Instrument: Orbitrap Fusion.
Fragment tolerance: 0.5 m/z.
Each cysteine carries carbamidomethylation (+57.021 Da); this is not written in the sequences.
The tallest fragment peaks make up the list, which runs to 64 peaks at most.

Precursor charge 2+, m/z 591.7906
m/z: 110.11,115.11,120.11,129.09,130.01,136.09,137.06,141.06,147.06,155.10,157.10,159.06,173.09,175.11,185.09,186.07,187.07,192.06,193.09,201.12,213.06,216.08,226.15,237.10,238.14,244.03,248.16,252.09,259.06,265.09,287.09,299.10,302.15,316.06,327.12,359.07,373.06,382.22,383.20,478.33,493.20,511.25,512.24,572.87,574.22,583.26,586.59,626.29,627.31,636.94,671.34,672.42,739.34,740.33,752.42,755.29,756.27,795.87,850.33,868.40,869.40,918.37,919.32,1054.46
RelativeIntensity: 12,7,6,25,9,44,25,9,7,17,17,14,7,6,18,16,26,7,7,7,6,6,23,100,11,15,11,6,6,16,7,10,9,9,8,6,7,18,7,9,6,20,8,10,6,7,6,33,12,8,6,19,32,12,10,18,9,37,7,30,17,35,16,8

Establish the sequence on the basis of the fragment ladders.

The uncharged mass of the precursor at m/z 591.7906 (2+) is 1181.567 Da.

Start at 19.018 (water plus a proton) and follow the y series from the C-terminus:
y? 155.10: +136.08 = an unresolved gap
y? 226.15: +71.05 = A
y? 382.22: +156.07 = maybe R, or G + V; order not shown
y? 511.25: +129.03 = E
y? 626.29: +115.04 = D
y? 739.34: +113.05 = L/I
y? 868.40: +129.06 = E
y? 1054.46: +186.06 = maybe W, or A + D, or E + G, or S + V; order not shown
From: last y ion; to: whole peptide (MH+); difference: 128.11 = maybe K/Q, or A + G; order not shown

b fragments, read from the N-terminus, starting with one proton (1.007):
b? 129.09: +128.08 = maybe K/Q, or A + G; order not shown
b? 186.07: +56.98 = G

Across the two ladders, b 186.07 to the complement of y 868.40: 129.11 = E

These steps get as far as (128.08 Da)GEELDE(156.07 Da)A(136.08 Da), leaving the gaps open. Each L may be isoleucine.

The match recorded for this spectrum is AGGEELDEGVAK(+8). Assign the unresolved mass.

The gap of 128.08 is AG, calculated 128.059.
The gap of 156.07 is GV, calculated 156.090.
The gap of 136.08 is K(+8), calculated 136.109.
The whole peptide comes to 1181.566 Da, against 1181.567 measured.

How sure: high, 99%
Peak identities:
129.09 → b2
155.10 → y1
186.07 → b3
226.15 → y2
287.09 → a4
382.22 → y4
493.20 → y5-H2O
511.25 → y5
512.24 → y5+i
626.29 → y6
627.31 → y6+i
739.34 → y7
740.33 → y7+i
850.33 → y8-H2O
868.40 → y8
869.40 → y8+i
1054.46 → y10